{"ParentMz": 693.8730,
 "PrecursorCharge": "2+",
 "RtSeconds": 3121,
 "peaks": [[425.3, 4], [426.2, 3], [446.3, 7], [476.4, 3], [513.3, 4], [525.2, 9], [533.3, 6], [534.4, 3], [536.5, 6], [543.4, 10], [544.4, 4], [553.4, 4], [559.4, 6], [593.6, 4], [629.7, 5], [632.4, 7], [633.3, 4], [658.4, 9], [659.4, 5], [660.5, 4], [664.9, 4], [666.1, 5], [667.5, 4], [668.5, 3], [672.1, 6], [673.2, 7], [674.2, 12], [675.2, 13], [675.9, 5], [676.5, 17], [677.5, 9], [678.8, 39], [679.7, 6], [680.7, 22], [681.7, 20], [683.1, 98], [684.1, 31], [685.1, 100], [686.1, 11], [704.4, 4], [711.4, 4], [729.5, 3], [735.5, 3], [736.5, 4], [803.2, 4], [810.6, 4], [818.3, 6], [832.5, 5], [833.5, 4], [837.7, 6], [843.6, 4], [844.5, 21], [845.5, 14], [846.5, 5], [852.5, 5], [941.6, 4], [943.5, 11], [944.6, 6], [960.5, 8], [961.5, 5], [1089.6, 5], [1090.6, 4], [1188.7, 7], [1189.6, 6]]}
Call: EADKVWVLGVDR - 50% or EADKVWVIGVDR - 45%
Leucine and isoleucine cannot be told apart here.
Fragment assignments for the first candidate:
- 685.1: p-H2O++
- 844.5: y7
- 845.5: y7 13C
- 943.5: y8
- 543.4: b5
- 525.2: b5-H2O
- 658.4: y6
- 446.3: y4
- 559.4: y5
- 944.6: y8 13C
- 659.4: y6 13C
- 941.6: b8
- 711.4: b6-H2O
- 544.4: b5 13C
- 729.5: b6

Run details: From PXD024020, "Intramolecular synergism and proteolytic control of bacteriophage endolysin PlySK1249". Species listed for the study: Streptococcus agalactiae FSL S3-026 and Streptococcus dysgalactiae subsp. equisimilis SK1249. Peptides were produced with trypsin as the protease. MS2 resolution: low (0.5 m/z tolerance).